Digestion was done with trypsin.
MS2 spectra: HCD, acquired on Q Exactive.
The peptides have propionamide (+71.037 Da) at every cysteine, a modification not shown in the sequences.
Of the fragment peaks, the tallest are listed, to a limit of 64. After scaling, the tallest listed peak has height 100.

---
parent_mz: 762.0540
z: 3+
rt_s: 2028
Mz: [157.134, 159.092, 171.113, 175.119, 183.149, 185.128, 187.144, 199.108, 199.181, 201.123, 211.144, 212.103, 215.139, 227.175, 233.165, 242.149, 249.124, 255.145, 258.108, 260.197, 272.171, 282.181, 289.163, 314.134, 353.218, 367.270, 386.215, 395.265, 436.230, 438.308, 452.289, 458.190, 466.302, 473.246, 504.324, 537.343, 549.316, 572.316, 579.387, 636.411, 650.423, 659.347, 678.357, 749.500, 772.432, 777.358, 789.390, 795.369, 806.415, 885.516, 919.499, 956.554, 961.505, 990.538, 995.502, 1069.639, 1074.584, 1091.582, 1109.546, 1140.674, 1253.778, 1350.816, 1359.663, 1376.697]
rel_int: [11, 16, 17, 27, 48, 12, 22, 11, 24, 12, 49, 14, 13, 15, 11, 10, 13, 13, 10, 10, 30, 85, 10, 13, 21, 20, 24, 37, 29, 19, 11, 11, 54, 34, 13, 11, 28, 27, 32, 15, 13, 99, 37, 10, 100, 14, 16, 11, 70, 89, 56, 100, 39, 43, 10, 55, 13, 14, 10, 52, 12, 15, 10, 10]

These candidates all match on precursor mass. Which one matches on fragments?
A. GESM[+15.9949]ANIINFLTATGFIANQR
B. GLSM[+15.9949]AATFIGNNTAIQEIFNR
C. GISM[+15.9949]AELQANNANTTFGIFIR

B, that is, GLSM[+15.9949]AATFIGNNTAIQEIFNR. Matched ions (b and y): 1 for A, 12 for B and 2 for C.

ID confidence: almost certain
Explained peaks: 806.415 is y6, 919.499 is y7, 990.538 is y8, 678.357 is y5, 436.230 is y3, 549.316 is y4, 175.119 is y1, 171.113 is b2, 789.390 is y6-NH3, 777.358 is b8-H2O, 1091.582 is y9, 795.369 is b8, 289.163 is y2, 1376.697 is y12, 1359.663 is y12-NH3